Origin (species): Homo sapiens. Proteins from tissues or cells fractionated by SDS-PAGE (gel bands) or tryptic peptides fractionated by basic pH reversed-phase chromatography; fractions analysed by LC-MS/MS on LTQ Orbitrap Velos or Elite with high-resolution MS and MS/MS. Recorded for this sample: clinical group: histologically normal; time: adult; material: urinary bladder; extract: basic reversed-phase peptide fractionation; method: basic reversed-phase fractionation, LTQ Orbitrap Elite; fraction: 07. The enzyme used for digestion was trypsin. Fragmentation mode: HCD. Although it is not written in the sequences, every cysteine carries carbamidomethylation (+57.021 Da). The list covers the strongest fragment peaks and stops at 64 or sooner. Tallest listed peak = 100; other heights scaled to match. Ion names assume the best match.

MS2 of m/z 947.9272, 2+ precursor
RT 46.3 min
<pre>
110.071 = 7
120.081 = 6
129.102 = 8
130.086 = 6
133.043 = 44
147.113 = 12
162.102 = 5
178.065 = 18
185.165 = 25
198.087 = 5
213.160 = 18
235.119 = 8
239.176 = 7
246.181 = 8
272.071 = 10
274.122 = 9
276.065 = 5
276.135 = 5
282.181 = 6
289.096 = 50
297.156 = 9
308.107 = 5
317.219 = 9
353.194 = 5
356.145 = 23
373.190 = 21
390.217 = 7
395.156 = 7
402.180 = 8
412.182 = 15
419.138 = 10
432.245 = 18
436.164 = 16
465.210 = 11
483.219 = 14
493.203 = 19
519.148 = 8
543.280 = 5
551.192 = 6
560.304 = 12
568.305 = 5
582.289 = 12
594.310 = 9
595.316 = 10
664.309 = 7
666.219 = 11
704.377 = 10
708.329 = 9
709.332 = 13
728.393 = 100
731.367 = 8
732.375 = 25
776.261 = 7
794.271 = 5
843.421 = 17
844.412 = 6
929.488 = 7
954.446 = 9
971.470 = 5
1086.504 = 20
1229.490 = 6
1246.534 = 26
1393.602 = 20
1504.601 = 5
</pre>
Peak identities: 147.113 is y1+ | 246.181 is y2+ | 317.219 is y3+ | 432.245 is y4+ | 560.304 is y5+ | 728.393 is y7+ | 843.421 is y8+ | 971.470 is y9+ | 1086.504 is y10+ | 1246.534 is y11+ | 1393.602 is y12+ | 213.160 is b2+ | 373.190 is b3+ | 129.102 is y1-H2O+ | 130.086 is y1-NH3+ | 543.280 is y5-NH3+ | 954.446 is y9-NH3+ | 185.165 is a2+ | 274.122 is internal LC | 276.065 is internal CD | 276.135 is internal QF | 289.096 is internal CQ | 297.156 is internal PAQ | 308.107 is internal FC | 402.180 is internal LCQ | 412.182 is internal QDPA | 436.164 is internal CQF | 483.219 is internal PAQDA | 519.148 is internal CDQD | 551.192 is internal QFCD | 582.289 is internal PAQDAV | 120.081 is imm F | 133.043 is imm C(cam)
Proposed peptide: VLCQFCDQDPAQDAVK at M+1
Estimated probability: 90%
Lower-ranked matches: none in contention
Modifications: only the fixed ones; Calculated mass: 1892.8397 Da; Matched intensity: 66%; Bond coverage: 13 of 15; Protein: E3 ubiquitin-protein ligase Midline-1 (MID1, O15344); Protein's organism: Homo sapiens; Neutral mass: 1893.840 Da (M+1 peak); Residues whose order the peaks leave open: V1-L2, P10-A11